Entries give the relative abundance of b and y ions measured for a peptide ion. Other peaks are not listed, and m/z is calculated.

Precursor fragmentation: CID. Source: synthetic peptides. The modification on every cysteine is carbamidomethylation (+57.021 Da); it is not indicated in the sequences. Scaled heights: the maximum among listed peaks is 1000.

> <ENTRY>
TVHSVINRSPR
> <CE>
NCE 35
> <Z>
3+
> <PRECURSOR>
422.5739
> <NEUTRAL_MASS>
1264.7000
|m/z (Th)|relative abundance|Ion|
|:-:|:-:|:-:|
|136.589|1|y2++|
|175.119|3|y1+|
|180.106|1|y3++|
|201.123|39|b2+|
|213.111|1|b4++|
|258.156|3|y4++|
|272.172|3|y2+|
|315.178|4|y5++|
|319.187|1|b6++|
|338.182|61|b3+|
|359.204|8|y3+|
|371.720|21|y6++|
|376.208|1|b7++|
|425.214|1|b4+|
|454.259|5|b8++|
|464.770|199|y8++|
|497.775|3|b9++|
|515.305|1|y4+|
|524.283|59|b5+|
|533.299|1000|y9++|
|546.301|1|b10++|
|582.833|8|y10++|
|629.348|1|y5+|
|742.432|1|y6+|
|928.532|1|y8+|

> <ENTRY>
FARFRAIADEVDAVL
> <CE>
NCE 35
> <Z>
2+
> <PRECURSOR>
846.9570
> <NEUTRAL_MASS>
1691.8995
|m/z (Th)|relative abundance|Ion|
|:-:|:-:|:-:|
|302.207|1|y3+|
|375.214|11|b3+|
|417.234|3|y4+|
|431.756|8|b7++|
|467.275|11|b8++|
|516.303|21|y5+|
|522.282|3|b4+|
|524.788|462|b9++|
|586.320|7|y11++|
|589.309|70|b10++|
|638.844|30|b11++|
|645.345|11|y6+|
|678.383|21|b5+|
|696.357|1000|b12++|
|731.875|150|b13++|
|737.904|16|y13++|
|749.421|9|b6+|
|760.372|10|y7+|
|781.410|189|b14++|
|831.409|6|y8+|
|862.505|5|b7+|
|933.542|7|b8+|
|944.494|1|y9+|
|1015.531|3|y10+|
|1048.569|34|b9+|
|1171.632|5|y11+|
|1177.611|22|b10+|
|1276.680|1|b11+|
|1318.700|12|y12+|
|1391.707|2|b12+|
|1462.744|2|b13+|
|1474.801|1|y13+|

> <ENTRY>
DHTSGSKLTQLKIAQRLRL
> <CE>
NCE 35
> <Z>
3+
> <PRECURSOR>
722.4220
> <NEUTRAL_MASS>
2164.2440
|m/z (Th)|relative abundance|Ion|
|:-:|:-:|:-:|
|221.090|10|b4++|
|253.093|125|b2+|
|279.198|12|y4++|
|288.203|6|y2+|
|293.117|11|b6++|
|343.227|20|y5++|
|354.141|51|b3+|
|357.164|33|b7++|
|401.287|21|y3+|
|441.173|26|b4+|
|464.230|22|b9++|
|498.194|11|b5+|
|499.335|16|y8++|
|528.259|69|b10++|
|557.388|27|y4+|
|585.226|68|b6+|
|619.906|23|y10++|
|648.849|94|b12++|
|670.430|124|y11++|
|705.391|216|b13++|
|713.321|447|b7+|
|740.910|40|b14++|
|756.484|25|y6+|
|791.020|64|y13++|
|826.405|37|b8+|
|869.568|126|y7+|
|882.989|25|b16++|
|906.562|832|y16++|
|927.453|29|b9+|
|939.531|103|b17++|
|957.086|1000|y17++|
|997.663|26|y8+|
|1017.582|57|b18++|
|1055.512|16|b10+|
|1110.747|5|y9+|
|1168.596|13|b11+|